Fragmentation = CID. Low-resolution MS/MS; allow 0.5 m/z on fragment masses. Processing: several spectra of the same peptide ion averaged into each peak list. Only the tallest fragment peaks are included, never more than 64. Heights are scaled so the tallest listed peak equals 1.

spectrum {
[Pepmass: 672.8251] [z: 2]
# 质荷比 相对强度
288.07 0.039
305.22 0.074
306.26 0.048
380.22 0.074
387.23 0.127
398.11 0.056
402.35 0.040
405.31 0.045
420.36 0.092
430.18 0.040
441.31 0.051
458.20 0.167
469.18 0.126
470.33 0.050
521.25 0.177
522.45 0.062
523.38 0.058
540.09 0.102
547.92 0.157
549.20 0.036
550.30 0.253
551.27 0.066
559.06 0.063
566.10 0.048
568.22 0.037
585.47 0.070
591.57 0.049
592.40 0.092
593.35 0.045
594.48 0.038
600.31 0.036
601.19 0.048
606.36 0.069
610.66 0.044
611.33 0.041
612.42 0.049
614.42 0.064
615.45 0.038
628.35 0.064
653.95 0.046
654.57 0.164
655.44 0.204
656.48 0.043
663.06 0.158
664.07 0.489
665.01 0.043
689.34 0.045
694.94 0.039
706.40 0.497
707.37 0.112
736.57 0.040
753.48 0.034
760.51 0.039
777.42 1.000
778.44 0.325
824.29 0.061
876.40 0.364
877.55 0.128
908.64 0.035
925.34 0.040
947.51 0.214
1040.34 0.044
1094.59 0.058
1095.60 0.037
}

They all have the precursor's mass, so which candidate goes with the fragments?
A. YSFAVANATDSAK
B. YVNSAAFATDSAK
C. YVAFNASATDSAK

Candidate A: YSFAVANATDSAK. Per candidate, the matched b and y ions number 18 for A, 12 for B and 9 for C.

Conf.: 99%
Fragment matches:
305.22: y(3)
380.22: b(3)-18
398.11: b(3)
420.36: y(4)
441.31: a(4)
469.18: b(4)
470.33: b(4) M+1
521.25: y(5)
522.45: y(5) M+1
547.92: y(11)(2+)
550.30: b(5)-18
551.27: b(5)-18 M+1
568.22: b(5)
592.40: y(6)
593.35: y(6) M+1
611.33: a(6)
664.07: precursor-18(2+)
689.34: y(7)-17
706.40: y(7)
707.37: y(7) M+1
753.48: b(7)
777.42: y(8)
778.44: y(8) M+1
876.40: y(9)
877.55: y(9) M+1
947.51: y(10)
1094.59: y(11)
1095.60: y(11) M+1